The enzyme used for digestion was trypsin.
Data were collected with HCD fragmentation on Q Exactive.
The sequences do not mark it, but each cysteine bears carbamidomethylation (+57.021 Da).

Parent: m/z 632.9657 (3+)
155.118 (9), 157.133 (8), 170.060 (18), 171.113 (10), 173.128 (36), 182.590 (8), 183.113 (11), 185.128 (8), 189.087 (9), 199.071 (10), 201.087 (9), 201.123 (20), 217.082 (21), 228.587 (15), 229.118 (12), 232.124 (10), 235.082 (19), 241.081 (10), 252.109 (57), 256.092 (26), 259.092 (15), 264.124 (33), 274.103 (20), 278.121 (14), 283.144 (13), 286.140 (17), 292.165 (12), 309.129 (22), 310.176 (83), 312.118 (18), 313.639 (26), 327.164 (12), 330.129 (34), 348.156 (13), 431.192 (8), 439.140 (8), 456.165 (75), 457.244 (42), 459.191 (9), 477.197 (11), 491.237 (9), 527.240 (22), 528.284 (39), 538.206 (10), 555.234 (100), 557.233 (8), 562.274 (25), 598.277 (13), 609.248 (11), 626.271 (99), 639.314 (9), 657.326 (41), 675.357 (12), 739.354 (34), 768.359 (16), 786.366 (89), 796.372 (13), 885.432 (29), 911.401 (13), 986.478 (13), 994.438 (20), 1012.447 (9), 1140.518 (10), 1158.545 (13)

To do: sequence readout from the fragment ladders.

The 3+ precursor ion, m/z 632.9657, has neutral mass 1895.875 Da.

y ions: C-terminus first, starting mass water plus a proton (19.018):
y2 310.176: +291.158 = a gap that may be K + Y (this step gives no order)
y3 457.244: +147.068 = F
y4 528.284: +71.040 = A
y5 657.326: +129.042 = E
y6 786.366: +129.040 = E
y7 885.432: +99.066 = V
y8 986.478: +101.046 = T
Going from the last y ion to the whole peptide (MH+): 910.40 = a gap that this step does not resolve

Series: b; read from: N-terminus; start: a proton (1.007):
b2 252.109: +251.102 = a gap that may be H + N (this step gives no order)
b3 309.129: +57.020 = G
b4 456.165: +147.036 = M(+15.99)
b5 555.234: +99.069 = V
b6 626.271: +71.037 = A
b7 739.354: +113.083 = L/I
b8 796.372: +57.018 = G
b9 911.401: +115.029 = D
b10 1012.447: +101.046 = T

Reading, N- to C-terminus: [gap 251.102]GM[+15.9949]VALGDTVEEAF[gap 291.158] (unresolved stretches are given as masses). L = Leu or Ile.

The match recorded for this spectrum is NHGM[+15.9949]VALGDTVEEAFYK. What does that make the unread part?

Gap 251.102 -> NH (251.102)
Gap 291.158 -> YK (291.158)
Its calculated mass is 1895.872 Da, and the precursor gives 1895.875.

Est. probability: 99%
Assigned peaks:
310.18: y2
457.24: y3
528.28: y4
657.33: y5
786.37: y6
885.43: y7
986.48: y8
252.11: b2
309.13: b3
456.17: b4
228.59: b4²⁺
555.23: b5
278.12: b5²⁺
626.27: b6
313.64: b6²⁺
739.35: b7
796.37: b8
911.40: b9
1012.45: b10
292.17: y2-H2O
639.31: y5-H2O
768.36: y6-H2O
1140.52: y10-H2O
235.08: b2-NH3
439.14: b4-NH3
491.24: b5-CH4SO
538.21: b5-NH3
562.27: b6-CH4SO
609.25: b6-NH3
675.36: b7-CH4SO
994.44: b10-H2O
527.24: a5
598.28: a6
157.13: internal-AL-CO
171.11: internal-VA
173.13: internal-TV-CO
183.11: internal-TV-H2O
185.13: internal-AL
189.09: internal-DT-CO
199.07: internal-DT-H2O
201.09: internal-EA
201.12: internal-TV
217.08: internal-DT
229.12: internal-VE
241.08: internal-EE-H2O
256.09: internal-GDT-H2O
259.09: internal-EE
274.10: internal-GDT
286.14: internal-LGD
312.12: internal-EEA-H2O
330.13: internal-EEA
348.16: internal-EAF
477.20: internal-EEAF